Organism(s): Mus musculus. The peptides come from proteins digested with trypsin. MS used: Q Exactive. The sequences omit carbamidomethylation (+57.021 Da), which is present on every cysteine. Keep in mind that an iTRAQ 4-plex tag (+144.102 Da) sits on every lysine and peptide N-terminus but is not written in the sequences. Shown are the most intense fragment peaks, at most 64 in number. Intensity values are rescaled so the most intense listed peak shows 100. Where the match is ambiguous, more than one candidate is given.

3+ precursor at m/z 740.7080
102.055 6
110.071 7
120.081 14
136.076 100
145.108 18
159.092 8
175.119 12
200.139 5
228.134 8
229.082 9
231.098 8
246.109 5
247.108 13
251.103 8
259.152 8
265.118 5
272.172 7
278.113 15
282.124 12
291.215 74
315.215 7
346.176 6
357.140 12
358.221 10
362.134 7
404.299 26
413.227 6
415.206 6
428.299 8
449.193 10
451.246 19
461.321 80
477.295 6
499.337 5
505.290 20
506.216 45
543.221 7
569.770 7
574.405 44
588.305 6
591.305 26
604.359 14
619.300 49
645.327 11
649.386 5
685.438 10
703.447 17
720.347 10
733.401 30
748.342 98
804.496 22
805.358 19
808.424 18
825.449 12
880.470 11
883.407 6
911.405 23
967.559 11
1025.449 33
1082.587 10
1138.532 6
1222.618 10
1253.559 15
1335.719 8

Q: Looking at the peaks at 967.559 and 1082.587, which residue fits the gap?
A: Subtraction gives 115.028, which matches the residue mass of aspartate (D) (115.027).

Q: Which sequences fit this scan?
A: GSCGLEYNLDYTELGLK
Estimated confidence: 0.99
Lower-ranked matches: nothing close

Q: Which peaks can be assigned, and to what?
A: 291.215 -> y1, 404.299 -> y2, 461.321 -> y3, 574.405 -> y4, 703.447 -> y5, 804.496 -> y6, 967.559 -> y7, 1082.587 -> y8, 449.193 -> b3, 506.216 -> b4, 619.300 -> b5, 748.342 -> b6, 911.405 -> b7, 1025.449 -> b8, 1138.532 -> b9, 1253.559 -> b10, 685.438 -> y5-H2O, 591.305 -> a5, 720.347 -> a6, 883.407 -> a7, 200.139 -> internal NL-CO, 228.134 -> internal NL, 231.098 -> internal TE, 247.108 -> internal YT-H2O, 265.118 -> internal YT, 278.113 -> internal YN, 102.055 -> E immonium, 136.076 -> Y immonium, 145.108 -> tag ion

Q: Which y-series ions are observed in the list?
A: y1, y2, y3, y4, y5, y6, y7 and y8.